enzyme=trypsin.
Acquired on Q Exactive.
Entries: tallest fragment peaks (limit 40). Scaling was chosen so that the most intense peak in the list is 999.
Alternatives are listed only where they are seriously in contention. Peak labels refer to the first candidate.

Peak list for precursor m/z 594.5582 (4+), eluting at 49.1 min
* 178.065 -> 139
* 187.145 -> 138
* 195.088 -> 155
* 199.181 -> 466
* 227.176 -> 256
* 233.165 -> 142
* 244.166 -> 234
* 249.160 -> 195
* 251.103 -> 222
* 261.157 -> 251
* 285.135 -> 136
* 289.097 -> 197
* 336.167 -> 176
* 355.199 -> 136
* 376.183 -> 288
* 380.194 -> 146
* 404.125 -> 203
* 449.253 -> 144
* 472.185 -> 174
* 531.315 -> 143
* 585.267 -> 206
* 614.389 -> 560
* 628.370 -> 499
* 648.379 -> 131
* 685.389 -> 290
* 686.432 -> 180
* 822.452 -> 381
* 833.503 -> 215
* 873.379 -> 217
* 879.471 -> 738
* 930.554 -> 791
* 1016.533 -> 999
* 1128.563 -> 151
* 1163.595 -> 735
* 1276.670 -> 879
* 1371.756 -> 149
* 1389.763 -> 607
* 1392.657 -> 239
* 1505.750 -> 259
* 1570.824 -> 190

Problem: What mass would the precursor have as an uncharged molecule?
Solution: 2374.204 Da, from (m/z − 1.00728) × 4.

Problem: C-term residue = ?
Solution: K = lysine.

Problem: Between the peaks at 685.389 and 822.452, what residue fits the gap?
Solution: Taking the difference yields 137.063, in agreement with histidine (H), residue mass 137.059.

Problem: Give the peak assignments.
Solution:
195.088 → internal-HG
199.181 → a2
227.176 → b2
285.135 → internal-FH
289.097 → internal-C(cam)Q
404.125 → internal-C(cam)QD
531.315 → y5
628.370 → y6
685.389 → y7
822.452 → y8
873.379 → b7
879.471 → y9
1016.533 → y10
1163.595 → y11
1276.670 → y12
1371.756 → y13-H2O
1389.763 → y13

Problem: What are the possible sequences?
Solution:
* ILC(cam)QDENIILFHGHGPPSSLK (confident)

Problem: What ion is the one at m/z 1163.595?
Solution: m/z 1163.595 is due to y11, that is, the last 11 residues (FHGHGPPSSLK), charge 1+.

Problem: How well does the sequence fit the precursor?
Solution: Since the calculated m/z is 594.5599, the error works out to -2.8 ppm.

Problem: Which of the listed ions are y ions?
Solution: y5, y6, y7, y8, y9, y10, y11, y12 and y13.

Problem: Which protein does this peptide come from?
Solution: MBL fold metallo-hydrolase (FUT82_07000, A0A0B7H2C0, Treponema phagedenis), residues 157 to 177.